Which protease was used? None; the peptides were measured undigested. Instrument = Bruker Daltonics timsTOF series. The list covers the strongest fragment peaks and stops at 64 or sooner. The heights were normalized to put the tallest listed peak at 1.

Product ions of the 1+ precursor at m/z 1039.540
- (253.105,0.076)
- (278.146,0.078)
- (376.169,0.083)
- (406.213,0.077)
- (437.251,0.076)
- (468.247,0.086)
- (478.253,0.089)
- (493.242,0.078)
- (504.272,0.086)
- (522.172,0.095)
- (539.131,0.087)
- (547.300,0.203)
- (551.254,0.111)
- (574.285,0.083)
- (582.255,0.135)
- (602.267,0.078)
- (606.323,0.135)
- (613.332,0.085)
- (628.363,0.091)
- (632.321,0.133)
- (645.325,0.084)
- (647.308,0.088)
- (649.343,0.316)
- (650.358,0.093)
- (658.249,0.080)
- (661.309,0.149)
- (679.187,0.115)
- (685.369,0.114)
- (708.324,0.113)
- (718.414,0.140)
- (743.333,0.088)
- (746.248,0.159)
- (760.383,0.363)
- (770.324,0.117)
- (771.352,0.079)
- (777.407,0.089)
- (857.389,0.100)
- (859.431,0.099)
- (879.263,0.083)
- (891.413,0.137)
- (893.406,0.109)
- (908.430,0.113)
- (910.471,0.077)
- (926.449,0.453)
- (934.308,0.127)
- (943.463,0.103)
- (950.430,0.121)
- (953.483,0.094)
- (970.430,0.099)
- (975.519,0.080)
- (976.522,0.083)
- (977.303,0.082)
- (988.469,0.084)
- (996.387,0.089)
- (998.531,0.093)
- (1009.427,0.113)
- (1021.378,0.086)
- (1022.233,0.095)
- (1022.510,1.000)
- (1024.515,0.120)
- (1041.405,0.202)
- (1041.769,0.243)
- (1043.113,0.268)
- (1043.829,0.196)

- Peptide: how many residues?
  It has 9 residues.

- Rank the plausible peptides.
  NHAAVRQML
Confidence in the match: 99%
Other possibilities: none

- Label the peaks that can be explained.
  376.169 → b4-H2O
493.242 → b5
547.300 → y4
632.321 → b6-NH3
649.343 → b6
760.383 → b7-NH3
777.407 → b7
891.413 → b8-NH3
908.430 → b8
1022.510 → precursor-NH3

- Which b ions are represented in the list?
  b5, b6, b7 and b8.

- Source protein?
  Dedicator of cytokinesis protein 10 (DOCK10, Q96BY6), residues 447 to 455.

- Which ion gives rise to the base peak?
  m/z 1022.510 is labelled precursor-NH3, which refers to the whole peptide after loss of ammonia.